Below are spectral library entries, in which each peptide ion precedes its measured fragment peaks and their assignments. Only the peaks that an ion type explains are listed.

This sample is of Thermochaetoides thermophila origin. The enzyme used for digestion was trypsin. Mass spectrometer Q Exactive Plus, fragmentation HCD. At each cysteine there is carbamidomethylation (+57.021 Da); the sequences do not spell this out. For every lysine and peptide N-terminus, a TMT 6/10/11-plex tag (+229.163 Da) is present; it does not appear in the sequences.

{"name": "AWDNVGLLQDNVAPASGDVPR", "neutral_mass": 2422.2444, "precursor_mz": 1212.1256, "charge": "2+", "peakList": {"112.086": [275, "immonium R-NH3"], "158.091": [226, "y1-NH3"], "175.119": [1633, "y1"], "230.169": [3887, "tag ion"], "255.144": [2112, "y2-NH3"], "272.171": [3331, "y2"], "273.211": [1843, "a1"], "301.206": [4626, "b1"], "354.211": [304, "y3-NH3"], "371.239": [8577, "y3"], "428.176": [1048, "internal PASGD"], "459.290": [1054, "a2"], "487.285": [1839, "b2"], "527.245": [646, "internal PASGDV"], "543.287": [811, "y5"], "602.312": [10000, "b3"], "630.317": [554, "y6"], "688.360": [571, "a4"], "701.358": [405, "y7"], "716.355": [5381, "b4"], "781.387": [721, "y8-NH3"], "787.428": [2424, "a5"], "798.409": [6076, "y8"], "815.423": [3783, "b5"], "869.447": [2937, "y9"], "872.445": [3668, "b6"], "957.534": [1242, "a7"], "968.512": [864, "y10"], "985.529": [3496, "b7"], "1065.535": [481, "y11-NH3"], "1066.535": [496, "y11-NH3 M+1"], "1081.588": [243, "b8-NH3"], "1082.556": [5061, "y11"], "1098.610": [1952, "b8"], "1197.583": [1403, "y12"], "1198.582": [1470, "y12 M+1"], "1203.621": [1902, "precursor-NH3^2"], "1204.117": [4538, "precursor-NH3^2 M+1"], "1226.673": [604, "b9"], "1307.631": [240, "y13-H2O"], "1308.617": [521, "y13-NH3"], "1324.667": [566, "b10-NH3"], "1325.643": [1401, "y13"], "1326.650": [1738, "y13 M+1"], "1341.693": [1577, "b10"], "1342.702": [1913, "b10 M+1"], "1438.720": [1218, "y14"], "1439.724": [2082, "y14 M+1"], "1455.735": [405, "b11"], "1551.807": [355, "y15"], "1554.807": [629, "b12"], "1555.808": [900, "b12 M+1"], "1608.840": [1603, "y16"], "1609.833": [2987, "y16 M+1"], "1625.848": [644, "b13"], "1821.938": [398, "y18"]}}
Conf.: secure